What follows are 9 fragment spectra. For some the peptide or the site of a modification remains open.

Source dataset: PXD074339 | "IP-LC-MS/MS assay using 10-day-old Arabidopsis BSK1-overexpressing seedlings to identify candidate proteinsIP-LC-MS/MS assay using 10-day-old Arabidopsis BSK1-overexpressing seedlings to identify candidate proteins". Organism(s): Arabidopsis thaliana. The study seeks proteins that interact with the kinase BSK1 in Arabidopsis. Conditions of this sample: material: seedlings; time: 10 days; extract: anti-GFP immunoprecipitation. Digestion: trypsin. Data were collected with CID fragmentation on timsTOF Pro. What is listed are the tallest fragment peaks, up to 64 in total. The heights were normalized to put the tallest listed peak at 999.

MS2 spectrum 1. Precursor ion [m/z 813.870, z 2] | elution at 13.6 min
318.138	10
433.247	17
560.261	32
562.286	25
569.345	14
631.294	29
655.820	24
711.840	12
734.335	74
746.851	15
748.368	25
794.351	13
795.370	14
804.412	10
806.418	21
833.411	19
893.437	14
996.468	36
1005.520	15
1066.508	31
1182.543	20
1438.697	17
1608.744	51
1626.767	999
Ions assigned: y4 433.247, y5 562.286, y7 734.335, y8 833.411, y9 996.468, y11 1182.543, y12++ 655.820, y13 1438.697, y14++ 748.368, b5 560.261, b6 631.294, b7 794.351, b8 893.437, precursor 1626.767
Likeliest peptide: MGQKDAYVGDEAQSK, confident, 99%
Modifications: none | Share of listed intensity explained: 87% | Backbone bonds with an ion: 10 of 14

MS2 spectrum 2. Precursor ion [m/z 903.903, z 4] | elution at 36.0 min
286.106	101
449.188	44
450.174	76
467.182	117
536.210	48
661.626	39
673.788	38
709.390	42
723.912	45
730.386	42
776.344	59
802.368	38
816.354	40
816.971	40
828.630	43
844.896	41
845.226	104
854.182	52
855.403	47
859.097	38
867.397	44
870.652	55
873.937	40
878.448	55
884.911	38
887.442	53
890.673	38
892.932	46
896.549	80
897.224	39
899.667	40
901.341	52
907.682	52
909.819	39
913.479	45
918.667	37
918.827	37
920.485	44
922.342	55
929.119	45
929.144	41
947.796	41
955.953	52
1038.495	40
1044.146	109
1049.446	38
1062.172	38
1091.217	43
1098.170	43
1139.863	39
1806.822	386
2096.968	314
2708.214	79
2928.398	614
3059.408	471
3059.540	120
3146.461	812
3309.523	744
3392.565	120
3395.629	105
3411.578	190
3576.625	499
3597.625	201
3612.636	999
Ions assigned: y6 802.368, y23+++ 947.796, y24 2928.398, y25 3059.408, y26 3146.461, y27 3309.523, b4 467.182, y8-NH3 1049.446, y28-H2O 3392.565, b3-H2O 286.106, b5-H2O 536.210, precursor-NH3++++ 899.667, precursor++ 1806.822, precursor 3612.636
Likeliest peptide: DSTYSMSSTLTLTKDEYERHNSYTC(+57.02)EATH(+57.02)K, doubtful, 25%; DSTYSMSSTLTLTKDEYERHNSYTC(+57.02)E(+57.02)ATHK, doubtful, 10%
The site of the modification is ambiguous.

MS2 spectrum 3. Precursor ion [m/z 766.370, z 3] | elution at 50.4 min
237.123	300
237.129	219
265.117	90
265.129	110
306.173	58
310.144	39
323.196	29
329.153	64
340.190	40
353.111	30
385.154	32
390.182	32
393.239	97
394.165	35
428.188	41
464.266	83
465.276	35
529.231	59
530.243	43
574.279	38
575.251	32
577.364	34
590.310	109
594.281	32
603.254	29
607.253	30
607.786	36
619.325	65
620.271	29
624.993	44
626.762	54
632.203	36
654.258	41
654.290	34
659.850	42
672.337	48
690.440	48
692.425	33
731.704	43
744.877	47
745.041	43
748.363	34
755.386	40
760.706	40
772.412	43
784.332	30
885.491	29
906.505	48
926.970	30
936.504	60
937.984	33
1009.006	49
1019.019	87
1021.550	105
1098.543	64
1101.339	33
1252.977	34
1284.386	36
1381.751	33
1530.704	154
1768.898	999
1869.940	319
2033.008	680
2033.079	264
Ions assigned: y4 464.266, y6 690.440, y8 906.505, y9 1021.550, y15 1768.898, y16 1869.940, y17 2033.008, y18++ 1098.543, b2 265.117, b3 428.188, b4 529.231, y16-NH3++ 926.970, a2 237.123, precursor-NH3+++ 760.706, internal-YET 394.165, internal-PEYETK 748.363
Likeliest peptide: TYYTPEYETKDTDILAAFR, fairly confident, 90%
Modifications: none | Share of listed intensity explained: 53% | Backbone bonds with an ion: 8 of 18

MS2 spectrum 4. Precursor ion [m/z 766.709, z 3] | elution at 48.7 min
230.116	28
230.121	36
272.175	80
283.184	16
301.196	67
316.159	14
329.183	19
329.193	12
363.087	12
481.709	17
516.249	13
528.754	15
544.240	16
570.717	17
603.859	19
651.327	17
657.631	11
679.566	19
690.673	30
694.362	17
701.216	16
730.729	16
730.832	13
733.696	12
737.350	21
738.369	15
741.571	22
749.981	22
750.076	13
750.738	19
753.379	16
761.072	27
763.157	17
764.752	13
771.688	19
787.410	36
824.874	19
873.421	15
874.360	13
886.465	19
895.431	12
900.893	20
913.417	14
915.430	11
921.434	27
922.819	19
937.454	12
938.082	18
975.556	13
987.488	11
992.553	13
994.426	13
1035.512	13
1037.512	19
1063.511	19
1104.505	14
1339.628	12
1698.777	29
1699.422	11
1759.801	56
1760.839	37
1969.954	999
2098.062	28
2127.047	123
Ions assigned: y2 272.175, y7 787.410, y8 886.465, y14 1759.801, y16 1969.954, y18++ 1063.511, b3 230.116, b4 329.183
Likeliest peptide: TAGVPIEWEEHYVGTEIDPR, leaning, 70%

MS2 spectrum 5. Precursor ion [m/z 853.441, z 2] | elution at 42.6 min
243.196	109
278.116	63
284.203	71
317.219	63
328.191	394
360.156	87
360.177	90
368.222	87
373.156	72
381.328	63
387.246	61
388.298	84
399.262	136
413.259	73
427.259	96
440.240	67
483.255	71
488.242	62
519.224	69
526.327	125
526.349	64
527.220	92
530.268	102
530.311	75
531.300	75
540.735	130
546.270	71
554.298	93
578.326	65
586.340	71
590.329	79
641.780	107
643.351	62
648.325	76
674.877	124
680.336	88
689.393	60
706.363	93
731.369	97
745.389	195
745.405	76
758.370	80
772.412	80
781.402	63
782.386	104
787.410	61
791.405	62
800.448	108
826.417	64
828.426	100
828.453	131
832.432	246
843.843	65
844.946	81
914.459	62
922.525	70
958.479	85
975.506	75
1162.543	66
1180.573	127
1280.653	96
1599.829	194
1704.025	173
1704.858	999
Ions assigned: y6 745.389, y7 832.432, y10 1180.573, b3 328.191, b4 427.259, b5 526.327, b6 689.393, y10-H2O 1162.543, a4 399.262, precursor-NH3++ 844.946
Likeliest peptide: VLDVVYNASNN(+0.98)ELVR, tentative, 45%; VLDVVYNASN(+0.98)NELVR, doubtful, 35%
The site of the modification is ambiguous.

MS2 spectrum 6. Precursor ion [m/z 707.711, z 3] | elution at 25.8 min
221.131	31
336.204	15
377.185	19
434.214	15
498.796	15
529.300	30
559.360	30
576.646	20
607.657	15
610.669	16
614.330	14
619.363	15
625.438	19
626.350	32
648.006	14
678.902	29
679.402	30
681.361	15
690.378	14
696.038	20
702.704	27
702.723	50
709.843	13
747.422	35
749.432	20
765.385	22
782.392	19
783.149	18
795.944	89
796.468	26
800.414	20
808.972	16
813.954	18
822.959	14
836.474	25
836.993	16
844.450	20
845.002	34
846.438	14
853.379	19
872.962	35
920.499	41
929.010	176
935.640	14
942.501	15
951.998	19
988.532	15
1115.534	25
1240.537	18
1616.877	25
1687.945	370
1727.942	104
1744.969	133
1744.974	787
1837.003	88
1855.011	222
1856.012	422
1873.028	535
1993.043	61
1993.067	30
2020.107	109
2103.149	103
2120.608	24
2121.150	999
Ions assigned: y4 559.360, y11++ 678.902, y12++ 747.422, y13++ 795.944, y14 1687.945, y15 1744.969, y16 1873.028, y17 2020.107, b3 377.185, b4 434.214, b7 765.385, y7-NH3 942.501, y15-NH3 1727.942, y16-H2O 1855.011, y16-NH3 1856.012, a2 221.131, precursor 2121.150, y11++ 13C 679.402
Likeliest peptide: TFQGPPHGIQVERDK(+57.02)LNK, doubtful, 30%

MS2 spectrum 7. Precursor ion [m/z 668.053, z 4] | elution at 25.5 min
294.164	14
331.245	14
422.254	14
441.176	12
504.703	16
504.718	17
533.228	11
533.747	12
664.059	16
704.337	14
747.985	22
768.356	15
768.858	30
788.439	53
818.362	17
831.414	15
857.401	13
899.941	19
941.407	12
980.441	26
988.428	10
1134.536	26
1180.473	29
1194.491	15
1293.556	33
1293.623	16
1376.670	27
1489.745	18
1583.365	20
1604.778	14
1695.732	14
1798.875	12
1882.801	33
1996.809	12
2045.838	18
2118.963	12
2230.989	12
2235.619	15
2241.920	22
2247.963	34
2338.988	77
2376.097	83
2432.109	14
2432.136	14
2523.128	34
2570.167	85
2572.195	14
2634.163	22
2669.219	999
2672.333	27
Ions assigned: y3 331.245, y7 788.439, y10 1134.536, y12 1376.670, y13 1489.745, y14 1604.778, y15++ 831.414, y16 1798.875, y16++ 899.941, y18 2118.963, y19 2247.963, y20 2376.097, b2 294.164, b3 422.254, b7++ 504.718, b8++ 533.228, b9 1180.473, b10 1293.556, b12++ 768.356, b13 1695.732, b15++ 941.407, b16 1996.809, b19 2338.988, b21 2523.128, y19-NH3 2230.989, precursor 2669.219
Likeliest peptide: (+57.02)-VHKEC(+57.02)C(+57.02)HGDLLEC(+57.02)ADDRADLAK, tentative, 50%; VH(+57.02)KEC(+57.02)C(+57.02)HGDLLEC(+57.02)ADDRADLAK, doubtful, 20%
The site of the modification is ambiguous.

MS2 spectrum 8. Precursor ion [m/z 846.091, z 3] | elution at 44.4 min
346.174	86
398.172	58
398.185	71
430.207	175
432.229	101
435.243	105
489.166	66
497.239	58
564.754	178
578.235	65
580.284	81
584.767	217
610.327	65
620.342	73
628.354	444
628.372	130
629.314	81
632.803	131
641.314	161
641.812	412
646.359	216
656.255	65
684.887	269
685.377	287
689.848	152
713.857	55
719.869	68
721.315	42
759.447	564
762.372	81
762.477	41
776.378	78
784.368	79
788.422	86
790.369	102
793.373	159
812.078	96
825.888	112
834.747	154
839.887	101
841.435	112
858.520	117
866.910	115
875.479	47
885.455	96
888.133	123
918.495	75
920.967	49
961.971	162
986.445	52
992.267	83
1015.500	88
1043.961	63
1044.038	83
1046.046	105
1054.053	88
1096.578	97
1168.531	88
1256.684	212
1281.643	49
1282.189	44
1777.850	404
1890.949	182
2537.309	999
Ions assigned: y4 432.229, y6 646.359, y7 759.447, y8 858.520, y12++ 628.354, y13++ 684.887, b7 762.372, b10 1168.531, b10++ 584.767, b11++ 641.314, b15++ 839.887, b16 1777.850, b17 1890.949, b11-NH3++ 632.803, b19-H2O++ 1044.038, internal-PDGQ 398.172, internal-PDGQV 497.239, internal-PDGQVI 610.327
Likeliest peptide: SSSSVEK(+57.02)NYELPDGQVITIGAER, doubtful, 25%; SSSSVE(+57.02)KNYELPDGQVITIGAER, doubtful, 10%
The site of the modification is ambiguous.

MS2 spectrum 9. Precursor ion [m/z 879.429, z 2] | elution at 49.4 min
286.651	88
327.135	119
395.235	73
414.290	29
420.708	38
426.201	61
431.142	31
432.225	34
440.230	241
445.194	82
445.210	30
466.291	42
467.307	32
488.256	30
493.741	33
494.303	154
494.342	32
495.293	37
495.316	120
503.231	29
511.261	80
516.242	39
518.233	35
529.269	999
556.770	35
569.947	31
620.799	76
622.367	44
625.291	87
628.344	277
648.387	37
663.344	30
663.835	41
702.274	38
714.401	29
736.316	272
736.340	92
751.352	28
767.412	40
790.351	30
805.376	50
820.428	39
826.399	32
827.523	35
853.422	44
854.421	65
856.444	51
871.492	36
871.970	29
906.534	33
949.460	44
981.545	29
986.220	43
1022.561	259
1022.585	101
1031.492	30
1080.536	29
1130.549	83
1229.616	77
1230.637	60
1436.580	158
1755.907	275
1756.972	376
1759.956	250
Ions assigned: y6 529.269, y7 628.344, y11 1022.561, b4 445.194, b6 736.316, b9 1031.492, b10 1130.549, b11 1229.616, y6-H2O 511.261, internal-PGGD 327.135, internal-PPTV 395.235, internal-PPTVV 494.303, internal-NYQP 503.231
Likeliest peptide: C(+57.02)GINYQPPTVVPGGDLA, fairly confident, 85%
Modifications: carbamidomethylation on C1 | Share of listed intensity explained: 43% | Backbone bonds with an ion: 5 of 16